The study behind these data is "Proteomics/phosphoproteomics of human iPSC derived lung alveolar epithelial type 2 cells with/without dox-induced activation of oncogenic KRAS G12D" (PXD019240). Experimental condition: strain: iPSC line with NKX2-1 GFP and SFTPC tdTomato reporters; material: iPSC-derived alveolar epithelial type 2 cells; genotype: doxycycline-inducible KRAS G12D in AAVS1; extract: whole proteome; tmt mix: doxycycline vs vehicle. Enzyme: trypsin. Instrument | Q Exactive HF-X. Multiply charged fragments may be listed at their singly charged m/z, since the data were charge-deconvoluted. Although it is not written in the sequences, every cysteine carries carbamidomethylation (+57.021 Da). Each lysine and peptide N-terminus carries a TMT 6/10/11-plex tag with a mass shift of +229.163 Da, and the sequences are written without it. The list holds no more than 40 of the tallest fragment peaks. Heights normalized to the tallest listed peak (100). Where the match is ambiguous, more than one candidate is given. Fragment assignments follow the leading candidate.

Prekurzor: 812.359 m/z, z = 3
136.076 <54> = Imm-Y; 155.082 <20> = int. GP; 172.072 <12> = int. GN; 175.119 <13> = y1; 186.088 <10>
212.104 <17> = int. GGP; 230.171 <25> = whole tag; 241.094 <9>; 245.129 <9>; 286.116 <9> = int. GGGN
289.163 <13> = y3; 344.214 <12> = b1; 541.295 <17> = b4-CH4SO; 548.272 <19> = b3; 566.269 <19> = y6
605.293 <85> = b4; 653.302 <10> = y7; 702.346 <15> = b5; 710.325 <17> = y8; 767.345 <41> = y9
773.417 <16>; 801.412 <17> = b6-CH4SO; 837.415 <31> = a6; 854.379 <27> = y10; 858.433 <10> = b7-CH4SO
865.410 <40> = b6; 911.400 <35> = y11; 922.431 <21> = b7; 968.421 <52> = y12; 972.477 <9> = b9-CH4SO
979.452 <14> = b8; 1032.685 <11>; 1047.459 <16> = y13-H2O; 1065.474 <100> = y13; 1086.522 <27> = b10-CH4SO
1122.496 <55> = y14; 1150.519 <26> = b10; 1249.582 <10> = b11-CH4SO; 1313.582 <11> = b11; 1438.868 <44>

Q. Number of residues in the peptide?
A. The peptide has 25 residues.

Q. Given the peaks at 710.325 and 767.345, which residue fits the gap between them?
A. Measured gap 57.020 versus residue mass 57.021: a match to glycine (G).

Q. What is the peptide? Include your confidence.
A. NM[Oxidation]GGPYGGGNYGPGGSGGSGGYGGR - 99%

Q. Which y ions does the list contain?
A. y1, y3, y6, y7, y8, y9, y10, y11, y12, y13 and y14.

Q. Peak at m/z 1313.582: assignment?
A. The peak at m/z 1313.582 is the ion b11, which here means the first 11 residues (NMGGPYGGGNY), charge 1+.

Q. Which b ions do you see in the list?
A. b1, b3, b4, b5, b6, b7, b8, b10 and b11.